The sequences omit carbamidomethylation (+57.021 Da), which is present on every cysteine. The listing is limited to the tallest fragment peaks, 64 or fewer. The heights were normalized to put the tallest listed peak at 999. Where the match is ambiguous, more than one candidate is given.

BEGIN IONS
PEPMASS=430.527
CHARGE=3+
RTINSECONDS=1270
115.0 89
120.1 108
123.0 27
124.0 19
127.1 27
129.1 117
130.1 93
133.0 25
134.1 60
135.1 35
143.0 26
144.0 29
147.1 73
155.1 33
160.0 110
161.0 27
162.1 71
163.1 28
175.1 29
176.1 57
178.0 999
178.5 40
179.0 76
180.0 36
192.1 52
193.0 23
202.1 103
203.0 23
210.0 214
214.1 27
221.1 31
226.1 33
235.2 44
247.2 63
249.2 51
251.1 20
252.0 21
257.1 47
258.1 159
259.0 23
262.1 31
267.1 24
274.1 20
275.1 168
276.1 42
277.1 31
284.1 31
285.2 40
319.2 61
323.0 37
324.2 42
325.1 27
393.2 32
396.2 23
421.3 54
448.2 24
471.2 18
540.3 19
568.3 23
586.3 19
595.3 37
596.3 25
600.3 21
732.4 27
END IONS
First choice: HHPGEHFEGDK [near certain]
Monoisotopic mass: 1288.5585 Da
Matched intensity: 49%
Bonds covered: 7 of 10
Measured neutral mass: 1288.559 Da
Cleavage: one end was not made by the enzyme
Residues the ladder does not order: P3-E5
Peak annotations:
ion	m/z
y1	147.1
y2	262.1
y3	319.2
y3++	160.0
y4	448.2
y5	595.3
y6	732.4
b2	275.1
y1-H2O	129.1
b2-NH3	258.1
b3-H2O++	178.0
a2	247.2
Imm-F	120.1

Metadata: The proteins underwent trypsin digestion. Method used for fragmentation: HCD. The fragment scans are low resolution (about ±0.5 m/z).